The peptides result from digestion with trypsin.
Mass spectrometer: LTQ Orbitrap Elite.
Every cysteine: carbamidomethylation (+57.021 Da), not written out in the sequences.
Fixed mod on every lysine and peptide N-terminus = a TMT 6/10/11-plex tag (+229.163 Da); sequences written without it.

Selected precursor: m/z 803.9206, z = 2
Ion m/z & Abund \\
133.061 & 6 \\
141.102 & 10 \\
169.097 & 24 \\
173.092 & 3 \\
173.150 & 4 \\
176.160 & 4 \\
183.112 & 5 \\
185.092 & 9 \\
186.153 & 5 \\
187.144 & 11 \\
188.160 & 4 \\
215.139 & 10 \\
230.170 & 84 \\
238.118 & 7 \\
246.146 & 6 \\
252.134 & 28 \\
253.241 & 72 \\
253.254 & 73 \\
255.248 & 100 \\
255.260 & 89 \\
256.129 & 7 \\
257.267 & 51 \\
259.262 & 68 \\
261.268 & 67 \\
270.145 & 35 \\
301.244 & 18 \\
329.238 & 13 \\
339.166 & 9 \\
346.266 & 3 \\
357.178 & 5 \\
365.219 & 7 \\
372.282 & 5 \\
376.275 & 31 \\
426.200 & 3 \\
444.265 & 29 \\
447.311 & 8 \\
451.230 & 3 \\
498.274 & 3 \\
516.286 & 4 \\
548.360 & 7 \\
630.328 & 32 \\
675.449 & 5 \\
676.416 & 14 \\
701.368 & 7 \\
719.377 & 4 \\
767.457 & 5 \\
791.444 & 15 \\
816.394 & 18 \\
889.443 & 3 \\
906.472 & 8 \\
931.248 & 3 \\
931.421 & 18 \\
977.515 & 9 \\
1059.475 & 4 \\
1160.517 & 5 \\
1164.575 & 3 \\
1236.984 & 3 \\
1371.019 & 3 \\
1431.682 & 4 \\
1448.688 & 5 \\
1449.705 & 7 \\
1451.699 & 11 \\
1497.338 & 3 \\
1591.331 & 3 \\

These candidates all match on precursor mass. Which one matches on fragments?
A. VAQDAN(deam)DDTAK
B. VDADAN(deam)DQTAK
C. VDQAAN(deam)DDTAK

Final answer: B, VDADAN(deam)DQTAK.

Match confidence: firm
Annotation:
cleaved tag	230.170
b4	630.328
y1	376.275
b2	444.265
b7	931.421
a1	301.244
b6	816.394
y5	791.444
y4	676.416
b1	329.238
y7	977.515
y6	906.472
y2	447.311
y3	548.360
b5	701.368
b9	1160.517
b8	1059.475
y6-NH3	889.443